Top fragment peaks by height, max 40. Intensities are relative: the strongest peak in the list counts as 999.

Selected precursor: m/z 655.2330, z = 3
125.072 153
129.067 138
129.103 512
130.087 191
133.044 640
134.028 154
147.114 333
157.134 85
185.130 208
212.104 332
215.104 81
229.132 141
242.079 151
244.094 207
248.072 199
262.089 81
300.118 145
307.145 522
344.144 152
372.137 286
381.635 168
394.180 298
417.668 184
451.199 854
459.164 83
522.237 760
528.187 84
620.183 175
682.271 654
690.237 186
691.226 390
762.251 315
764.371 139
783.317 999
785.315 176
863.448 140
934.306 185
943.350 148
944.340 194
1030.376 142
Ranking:
1. PN(deam)C(cam)SC(cam)AAGDSC(cam)TC(cam)AGSC(cam)K (0.99)
Chemical formula: C70H114N24O32S5; Theoretical neutral mass: 1962.6635 Da; Mass error: +7.0 ppm; From protein: Metallothionein-2 (MT2A, P02795); Position in protein: 3-20; Protein's organism: Homo sapiens; Observed mass: 1962.677 Da
Identified fragments:
- y1, 147.114
- y2, 307.145
- y3, 394.180
- y4, 451.199
- y5, 522.237
- y6, 682.271
- y7, 783.317
- y8, 943.350
- y9, 1030.376
- b5, 620.183
- b6, 691.226
- b7, 762.251
- b9, 934.306
- y1-H2O, 129.103
- y1-NH3, 130.087
- internal AG, 129.067
- internal AGD, 244.094
- internal C(cam)S, 248.072
- internal C(cam)T, 262.089
- immonium C(cam), 133.044

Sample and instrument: The analysed material came from Homo sapiens. Recorded for this sample: method: Q Exactive, LC-MS/MS. Fragmentation = HCD.